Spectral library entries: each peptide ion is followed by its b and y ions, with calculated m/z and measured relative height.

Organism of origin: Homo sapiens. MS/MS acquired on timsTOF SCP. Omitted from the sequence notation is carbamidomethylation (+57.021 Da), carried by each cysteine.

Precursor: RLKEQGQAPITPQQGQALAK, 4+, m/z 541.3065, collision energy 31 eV
331.234/881 "y(3)"
402.271/999 "y(4)"
456.257/867 "b(8)^2"
504.783/911 "b(9)^2"
527.330/779 "b(4)"
530.330/382 "y(5)"
561.325/955 "b(10)^2"
587.351/720 "y(6)"
655.389/984 "b(5)"
660.375/397 "b(12)^2"
715.410/632 "y(7)"
754.415/558 "y(15)^2"
840.469/705 "b(7)"
843.468/309 "y(8)"
911.506/661 "b(8)"
940.521/294 "y(9)"

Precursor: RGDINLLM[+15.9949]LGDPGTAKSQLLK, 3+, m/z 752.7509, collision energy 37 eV
335.188/685 "b(6)^2"
358.737/503 "y(6)^2"
391.730/347 "b(7)^2"
442.241/429 "b(4)"
465.247/875 "b(8)^2"
473.290/726 "y(9)^2"
501.340/330 "y(4)"
521.816/999 "y(10)^2"
550.300/751 "b(10)^2"
556.284/190 "b(5)"
579.330/289 "y(11)^2"
607.814/495 "b(11)^2"
664.383/438 "y(13)^2"
669.368/644 "b(6)"
716.466/347 "y(6)"
782.452/413 "b(7)"
787.504/396 "y(7)"
929.487/586 "b(8)"
945.573/438 "y(9)"
1042.625/438 "y(10)"

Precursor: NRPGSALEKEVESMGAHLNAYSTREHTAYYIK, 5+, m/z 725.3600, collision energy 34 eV
260.197/236 "y(2)"
271.151/547 "b(2)"
292.151/641 "b(6)^2"
348.693/584 "b(7)^2"
423.260/999 "y(3)"
425.226/179 "b(4)"
477.262/547 "b(9)^2"
512.258/565 "b(5)"
541.783/85 "b(10)^2"
583.295/707 "b(6)"
586.324/207 "y(4)"
590.809/688 "y(9)^2"
591.317/462 "b(11)^2"
655.839/603 "b(12)^2"
696.379/443 "b(7)"
699.355/763 "b(13)^2"
758.408/330 "y(6)"
764.875/735 "b(14)^2"
766.381/320 "y(12)^2"
801.899/170 "y(13)^2"
825.421/556 "b(8)"
828.904/594 "b(16)^2"
858.921/273 "y(14)^2"
895.467/226 "y(7)"
915.463/320 "y(15)^2"
953.516/396 "b(9)"
1113.542/236 "y(19)^2"

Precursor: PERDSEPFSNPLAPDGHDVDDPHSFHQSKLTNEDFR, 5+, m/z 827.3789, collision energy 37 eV
322.187/440 "y(2)"
357.656/566 "b(6)^2"
383.204/260 "b(3)"
406.183/699 "b(7)^2"
437.214/280 "y(3)"
479.717/320 "b(8)^2"
498.231/386 "b(4)"
523.233/406 "b(9)^2"
566.257/280 "y(4)"
580.254/999 "b(10)^2"
585.263/313 "b(5)"
628.781/506 "b(11)^2"
680.300/440 "y(5)"
687.842/400 "y(11)^2"
714.305/253 "b(6)"
720.841/406 "b(13)^2"
781.348/366 "y(6)"
811.358/353 "b(7)"
894.432/173 "y(7)"
921.948/326 "y(15)^2"
958.427/413 "b(8)"
1109.559/333 "y(9)"
1159.501/193 "b(10)"

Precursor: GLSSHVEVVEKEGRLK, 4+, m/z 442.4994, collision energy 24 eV
365.732/935 "y(6)^2"
473.319/591 "y(4)"
529.322/612 "y(9)^2"
583.314/999 "b(11)^2"
593.843/516 "y(10)^2"
602.362/559 "y(5)"
643.377/677 "y(11)^2"
711.907/806 "y(12)^2"
730.457/311 "y(6)"
859.500/644 "y(7)"
958.568/580 "y(8)"

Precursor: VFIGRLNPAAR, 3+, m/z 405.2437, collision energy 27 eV
414.246/709 "y(4)"
484.293/999 "y(9)^2"
484.787/912 "b(9)^2"
520.306/912 "b(10)^2"
528.289/869 "y(5)"
557.828/956 "y(10)^2"
641.373/854 "y(6)"
854.495/536 "y(8)"

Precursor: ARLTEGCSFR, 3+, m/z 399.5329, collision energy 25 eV
228.146/360 "b(2)"
322.187/578 "y(2)"
341.230/394 "b(3)"
409.219/795 "y(3)"
438.206/340 "b(8)^2"
442.277/482 "b(4)"
569.250/652 "y(4)"
571.320/340 "b(5)"
626.271/999 "y(5)"
628.341/476 "b(6)"
755.314/68 "y(6)"
788.372/578 "b(7)"

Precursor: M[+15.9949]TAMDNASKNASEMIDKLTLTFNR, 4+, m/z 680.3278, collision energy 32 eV
289.162/513 "y(2)"
320.127/999 "b(3)"
496.798/477 "y(8)^2"
537.278/522 "y(4)"
554.311/801 "y(9)^2"
566.195/648 "b(5)"
650.362/261 "y(5)"
676.374/630 "y(11)^2"
684.282/702 "b(13)^2"
740.895/468 "y(12)^2"
751.410/630 "y(6)"
784.411/585 "y(13)^2"
819.930/189 "y(14)^2"
864.494/702 "y(7)"
984.515/180 "y(17)^2"
992.589/333 "y(8)"
1107.616/414 "y(9)"

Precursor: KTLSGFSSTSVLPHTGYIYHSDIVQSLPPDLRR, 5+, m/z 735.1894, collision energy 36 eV
222.656/715 "y(3)^2"
280.169/646 "y(4)^2"
317.682/956 "b(6)^2"
343.234/215 "b(3)"
377.222/930 "y(6)^2"
430.266/706 "b(4)"
433.764/542 "y(7)^2"
444.304/646 "y(3)"
455.237/706 "b(9)^2"
487.287/508 "b(5)"
541.309/586 "y(9)^2"
548.288/362 "b(11)^2"
559.331/482 "y(4)"
590.844/198 "y(10)^2"
634.356/276 "b(6)"
647.385/620 "y(11)^2"
653.356/190 "b(13)^2"
656.384/999 "y(5)"
704.899/758 "y(12)^2"
721.388/517 "b(7)"
748.415/439 "y(13)^2"
753.437/603 "y(6)"
808.420/413 "b(8)"
816.944/310 "y(14)^2"
898.476/508 "y(15)^2"
909.468/327 "b(9)"
996.500/689 "b(10)"
1020.525/646 "b(19)^2"
1095.568/95 "b(11)"
1115.584/448 "y(19)^2"
1180.680/310 "y(10)"
1208.652/594 "b(12)"

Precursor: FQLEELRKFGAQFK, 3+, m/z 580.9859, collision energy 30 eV
276.134/866 "b(2)"
294.181/632 "y(2)"
389.218/560 "b(3)"
422.240/510 "y(3)"
491.285/999 "y(8)^2"
493.277/642 "y(4)"
547.827/805 "y(9)^2"
550.298/673 "y(5)"
612.348/764 "y(10)^2"
660.359/642 "b(11)^2"
676.870/92 "y(11)^2"
697.367/489 "y(6)"
733.412/571 "y(12)^2"
797.441/550 "y(13)^2"
797.922/673 "b(13)^2"

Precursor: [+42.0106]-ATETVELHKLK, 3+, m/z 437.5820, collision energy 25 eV
384.242/970 "y(6)^2"
388.292/168 "y(3)"
433.777/131 "y(7)^2"
484.300/525 "y(8)^2"
525.351/561 "y(4)"
544.261/255 "b(5)"
548.822/999 "y(9)^2"
599.346/554 "y(10)^2"
638.435/241 "y(5)"
767.477/321 "y(6)"
866.546/160 "y(7)"

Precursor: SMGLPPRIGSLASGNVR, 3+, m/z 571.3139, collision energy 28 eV
276.101/419 "b(3)"
370.200/118 "b(7)^2"
389.185/240 "b(4)"
487.275/319 "y(10)^2"
532.284/161 "y(5)"
555.310/480 "b(11)^2"
565.325/336 "y(11)^2"
603.321/218 "y(6)"
613.852/288 "y(12)^2"
662.378/999 "y(13)^2"
716.405/161 "y(7)"
718.920/331 "y(14)^2"
747.431/310 "y(15)^2"
803.437/92 "y(8)"
973.543/161 "y(10)"
996.530/44 "b(10)"

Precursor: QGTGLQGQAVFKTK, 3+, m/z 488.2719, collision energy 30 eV
248.160/807 "y(2)"
287.135/275 "b(3)"
311.700/122 "y(5)^2"
344.156/263 "b(4)"
347.218/333 "y(6)^2"
376.255/154 "y(3)"
411.248/474 "y(7)^2"
457.241/391 "b(5)"
503.788/391 "y(9)^2"
523.324/999 "y(4)"
560.330/340 "y(10)^2"
585.299/692 "b(6)"
588.840/410 "y(11)^2"
622.392/455 "y(5)"
693.429/141 "y(6)"
878.509/327 "y(8)"